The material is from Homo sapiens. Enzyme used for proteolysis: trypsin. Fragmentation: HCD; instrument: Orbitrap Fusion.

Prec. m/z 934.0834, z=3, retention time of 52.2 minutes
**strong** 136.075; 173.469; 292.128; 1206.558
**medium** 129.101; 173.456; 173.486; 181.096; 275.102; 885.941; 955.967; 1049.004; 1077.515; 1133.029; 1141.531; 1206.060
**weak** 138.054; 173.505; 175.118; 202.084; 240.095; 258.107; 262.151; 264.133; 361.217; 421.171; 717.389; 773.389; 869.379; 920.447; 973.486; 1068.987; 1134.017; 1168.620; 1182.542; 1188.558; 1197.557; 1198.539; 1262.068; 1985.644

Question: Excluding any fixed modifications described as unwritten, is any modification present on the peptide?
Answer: Yes, the peptide carries phosphorylation on S9.

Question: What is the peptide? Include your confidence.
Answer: YQEQGGEAS[Phospho]PQRTWEQQQEVVSR
Estimated probability: 99%
Close rivals: nothing close

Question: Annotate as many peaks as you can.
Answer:
136.075	imm Y
175.118	y1
240.095	internal QE-18
258.107	internal QE
262.151	y2
264.133	a2
275.102	b2-17
292.128	b2
361.217	y3
421.171	b3
717.389	y6
773.389	y12^2+
885.941	y14^2+
920.447	y15-98^2+
955.967	y16-98^2+
1049.004	y18-98^2+
1077.515	y19-98^2+
1141.531	y20-98^2+
1206.060	y21-98^2+
1206.558	y21-98^2+ iso1